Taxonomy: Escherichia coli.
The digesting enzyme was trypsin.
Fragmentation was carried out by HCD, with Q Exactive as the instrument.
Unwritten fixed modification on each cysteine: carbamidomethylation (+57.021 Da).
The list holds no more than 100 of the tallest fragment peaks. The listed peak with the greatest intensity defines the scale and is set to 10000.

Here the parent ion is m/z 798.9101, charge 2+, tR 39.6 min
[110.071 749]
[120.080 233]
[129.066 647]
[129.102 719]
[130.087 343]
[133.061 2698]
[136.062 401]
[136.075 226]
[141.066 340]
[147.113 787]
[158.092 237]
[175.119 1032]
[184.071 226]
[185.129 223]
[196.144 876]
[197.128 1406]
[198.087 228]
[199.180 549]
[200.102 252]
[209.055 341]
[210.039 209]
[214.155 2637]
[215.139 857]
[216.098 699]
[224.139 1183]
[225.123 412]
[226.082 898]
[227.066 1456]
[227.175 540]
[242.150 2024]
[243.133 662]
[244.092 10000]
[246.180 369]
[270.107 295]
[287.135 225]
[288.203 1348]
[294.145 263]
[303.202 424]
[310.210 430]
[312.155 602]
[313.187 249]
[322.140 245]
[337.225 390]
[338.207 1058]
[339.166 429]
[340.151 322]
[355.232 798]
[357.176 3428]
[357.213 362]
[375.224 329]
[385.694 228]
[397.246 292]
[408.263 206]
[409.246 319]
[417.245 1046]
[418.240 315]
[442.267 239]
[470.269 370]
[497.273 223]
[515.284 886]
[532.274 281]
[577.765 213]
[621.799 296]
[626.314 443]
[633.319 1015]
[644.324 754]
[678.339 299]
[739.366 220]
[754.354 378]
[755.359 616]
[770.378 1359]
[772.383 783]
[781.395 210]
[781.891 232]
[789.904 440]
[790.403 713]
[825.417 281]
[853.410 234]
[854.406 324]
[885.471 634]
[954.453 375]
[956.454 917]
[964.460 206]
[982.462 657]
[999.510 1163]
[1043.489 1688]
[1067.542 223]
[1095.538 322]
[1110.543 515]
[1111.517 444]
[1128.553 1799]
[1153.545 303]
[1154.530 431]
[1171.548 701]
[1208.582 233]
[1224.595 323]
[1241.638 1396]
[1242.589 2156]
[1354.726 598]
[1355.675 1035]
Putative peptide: QLIAQSWHTDEIR (99%)
Modified residues: none | Formula: C70H109N21O22 | Monoisotopic mass: 1595.8056 Da | Share of listed intensity explained: 35% | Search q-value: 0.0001 | Protein match: Phosphoenolpyruvate carboxylase (ppc, Q8X743) | Position in protein: 180-192 | Species: Escherichia coli | Order taken from the database: Q1-L2
What each peak is: 110.07: immonium H | 158.09: y1-NH3+ | 175.12: y1+ | 214.16: a2+ | 224.14: b2-H2O+ | 225.12: b2-NH3+ | 242.15: b2+ | 287.14: internal AQS | 288.20: y2+ | 313.19: internal IAQ | 337.23: b3-H2O+ | 338.21: b3-NH3+ | 355.23: b3+ | 385.69: y6++ | 408.26: b4-H2O+ | 409.25: b4-NH3+ | 417.25: y3+ | 532.27: y4+ | 577.77: y9-NH3++ | 621.80: y10++ | 633.32: y5+ | 678.34: y11++ | 770.38: y6+ | 789.90: parent-H2O++ | 790.40: parent-NH3++ | 956.45: y7+ | 1043.49: y8+ | 1153.55: y9-H2O+ | 1154.53: y9-NH3+ | 1171.55: y9+ | 1242.59: y10+ | 1355.68: y11+